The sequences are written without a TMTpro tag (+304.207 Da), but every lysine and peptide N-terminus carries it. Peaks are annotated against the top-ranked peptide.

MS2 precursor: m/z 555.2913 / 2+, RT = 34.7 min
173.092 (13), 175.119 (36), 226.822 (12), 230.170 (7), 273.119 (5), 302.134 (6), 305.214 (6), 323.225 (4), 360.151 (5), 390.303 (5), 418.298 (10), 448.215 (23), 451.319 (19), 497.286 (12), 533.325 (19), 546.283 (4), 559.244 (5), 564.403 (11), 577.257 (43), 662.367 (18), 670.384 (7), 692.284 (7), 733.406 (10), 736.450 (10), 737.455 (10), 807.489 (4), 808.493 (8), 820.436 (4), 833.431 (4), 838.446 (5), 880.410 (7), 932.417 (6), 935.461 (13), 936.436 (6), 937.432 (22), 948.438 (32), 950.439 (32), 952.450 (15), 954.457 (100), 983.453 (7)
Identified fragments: 175.119 (y1 +R), 448.215 (y4 +ASD), 577.257 (y5 +E), 692.284 (y6 +D), 418.298 (b1 +L), 533.325 (b2 +D), 662.367 (b3 +E), 733.406 (b4 +A), 820.436 (b5 +S), 935.461 (b6 +D), 273.119 (y2-NH3), 360.151 (y3-NH3), 559.244 (y5-H2O), 390.303 (a1), 546.283 (parent-H2O²⁺), 305.214 (tag ion)
Putative peptide: LDEASDR
Certainty: very strong
Modified residues: only the fixed ones; Calculated monoisotopic mass: 1108.5685 Da; Mass error: -0.4 ppm; Share of listed intensity explained: 37%; Bonds covered: 6 of 6; Protein's organism: Bdellovibrio bacteriovorus; Precursor neutral mass: 1108.568 Da; Order taken from the database: none

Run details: The proteins were cleaved with trypsin. The instrument used was Orbitrap Fusion Lumos.